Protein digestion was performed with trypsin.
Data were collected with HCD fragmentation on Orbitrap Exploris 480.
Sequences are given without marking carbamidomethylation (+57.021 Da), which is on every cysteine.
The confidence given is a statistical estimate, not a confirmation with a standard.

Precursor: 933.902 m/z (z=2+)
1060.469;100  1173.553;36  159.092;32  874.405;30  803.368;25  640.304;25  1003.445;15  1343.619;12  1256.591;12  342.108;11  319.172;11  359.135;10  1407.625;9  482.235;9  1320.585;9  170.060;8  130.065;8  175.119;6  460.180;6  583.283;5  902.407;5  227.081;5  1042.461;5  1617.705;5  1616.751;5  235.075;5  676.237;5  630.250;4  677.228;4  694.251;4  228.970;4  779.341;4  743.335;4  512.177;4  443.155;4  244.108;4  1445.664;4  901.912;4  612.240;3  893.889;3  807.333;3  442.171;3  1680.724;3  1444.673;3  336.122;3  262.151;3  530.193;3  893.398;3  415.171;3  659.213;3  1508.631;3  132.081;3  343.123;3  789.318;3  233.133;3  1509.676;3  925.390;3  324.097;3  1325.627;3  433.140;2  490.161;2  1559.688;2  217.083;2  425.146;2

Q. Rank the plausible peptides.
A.
* WGDTSM(ox)IGEAYGTYGSR	0.99

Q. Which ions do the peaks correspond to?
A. y10 at 1060.469, y11 at 1173.553, Imm-W at 159.092, y8 at 874.405, y7 at 803.368, y6 at 640.304, y9 at 1003.445, y13-CH4SO at 1343.619, y12-CH4SO at 1256.591, y3 at 319.172, b3 at 359.135, y13 at 1407.625, y4 at 482.235, y12 at 1320.585, y1 at 175.119, b4 at 460.180, y5 at 583.283, y10-H2O at 1042.461, internal SM(ox) at 235.075, b6-H2O at 676.237, b6-CH4SO at 630.250, b6 at 694.251, a7 at 779.341, b7-CH4SO at 743.335, b2 at 244.108, b7 at 807.333, b4-H2O at 442.171, y16 at 1680.724, y14-CH4SO at 1444.673, internal TSM(ox) at 336.122, y2 at 262.151, b7-H2O at 789.318, precursor-NH3++ at 925.390, y15-CH4SO at 1559.688, internal DT at 217.083